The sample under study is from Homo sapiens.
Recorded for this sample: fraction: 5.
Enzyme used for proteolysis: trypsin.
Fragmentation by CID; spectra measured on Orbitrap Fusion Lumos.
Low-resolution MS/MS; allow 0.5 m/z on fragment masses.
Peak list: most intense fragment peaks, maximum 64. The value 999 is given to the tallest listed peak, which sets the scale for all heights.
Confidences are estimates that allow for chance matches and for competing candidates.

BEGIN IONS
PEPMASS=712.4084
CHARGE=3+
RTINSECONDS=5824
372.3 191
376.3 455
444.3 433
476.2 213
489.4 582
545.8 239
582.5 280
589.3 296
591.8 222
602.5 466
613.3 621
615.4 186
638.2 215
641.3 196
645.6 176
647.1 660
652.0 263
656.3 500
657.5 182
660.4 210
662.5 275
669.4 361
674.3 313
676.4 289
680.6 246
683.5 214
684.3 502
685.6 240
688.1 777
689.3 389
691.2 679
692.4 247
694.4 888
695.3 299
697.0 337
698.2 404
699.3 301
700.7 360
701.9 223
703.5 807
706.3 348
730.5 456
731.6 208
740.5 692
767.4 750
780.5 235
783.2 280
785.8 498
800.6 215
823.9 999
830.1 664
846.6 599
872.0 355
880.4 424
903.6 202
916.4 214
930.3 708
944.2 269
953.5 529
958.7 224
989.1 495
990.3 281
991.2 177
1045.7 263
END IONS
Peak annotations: [(376.3, "y(1) +K(+229.16)"), (489.4, "y(2) +L"), (602.5, "y(3) +I"), (730.5, "y(4) +Q"), (958.7, "y(6) +DL"), (1045.7, "y(7) +S"), (591.8, "y(8)²⁺ +H"), (697.0, "y(10)²⁺ +PL"), (740.5, "y(11)²⁺ +S"), (846.6, "y(13)²⁺ +PD"), (444.3, "b(2) +(+229.16)-VD"), (656.3, "b(4) +PD"), (953.5, "b(7) +SPL"), (545.8, "b(8)²⁺ +H"), (589.3, "b(9)²⁺ +S"), (647.1, "b(10)²⁺ +D"), (703.5, "b(11)²⁺ +L"), (767.4, "b(12)²⁺ +Q"), (823.9, "b(13)²⁺ +I"), (880.4, "b(14)²⁺ +L"), (657.5, "b(4) M+1"), (731.6, "y(4) M+1")]
Potential peptides:
  (+229.16)-VDPDSPLHSDLQILK(+229.16) (prob. 99%)
Formula: C90[13C]8H161N21[15N]2O29 | Precursor mass error: -0.3 ppm | Source protein: Ubiquitin-conjugating enzyme E2 Q2 (UBE2Q2, Q8WVN8) | Residues the ladder does not order: V1-D2, P3-D4, P6-L7